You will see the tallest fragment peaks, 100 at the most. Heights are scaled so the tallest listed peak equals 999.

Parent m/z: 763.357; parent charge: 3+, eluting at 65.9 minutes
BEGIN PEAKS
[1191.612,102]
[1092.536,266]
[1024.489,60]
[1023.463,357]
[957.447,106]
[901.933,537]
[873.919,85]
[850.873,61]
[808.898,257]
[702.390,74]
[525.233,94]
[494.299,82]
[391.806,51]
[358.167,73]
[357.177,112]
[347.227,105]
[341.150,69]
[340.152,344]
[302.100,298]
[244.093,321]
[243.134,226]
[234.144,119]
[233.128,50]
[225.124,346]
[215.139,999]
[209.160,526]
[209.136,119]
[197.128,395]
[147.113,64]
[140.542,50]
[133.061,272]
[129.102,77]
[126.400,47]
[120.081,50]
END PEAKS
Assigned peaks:
m/z 120.081: imm(F)
m/z 129.102: y1-H2O
m/z 147.113: y1
m/z 215.139: a2
m/z 225.124: b2-H2O
m/z 234.144: y2
m/z 243.134: b2
m/z 244.093: internal-DQ
m/z 340.152: b3-H2O
m/z 347.227: y3
m/z 357.177: internal-LDQ
m/z 358.167: b3
m/z 494.299: y4
m/z 525.233: b5-H2O
m/z 702.390: y6
m/z 808.898: y14^2+
m/z 901.933: y16^2+
m/z 957.447: y17-NH3^2+
m/z 1023.463: y18^2+
m/z 1092.536: y9
m/z 1191.612: y10
Peptide call: ELDQGESNSHVFQDAHFLSK (confidence 0.99)
Modifications: none
Formula: C99H146N28O35
Calculated monoisotopic mass: 2287.0505 Da
Share of listed intensity explained: 69%
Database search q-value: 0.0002
Source protein: Glutamine--fructose-6-phosphate aminotransferase [isomerizing] 1 (GFAT1, Q9LIP9)
Residues: 213-232
Taxon: Arabidopsis thaliana

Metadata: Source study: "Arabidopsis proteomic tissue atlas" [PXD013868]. Sample origin: Arabidopsis thaliana. The protease used was trypsin. Measured on Q Exactive HF (HCD).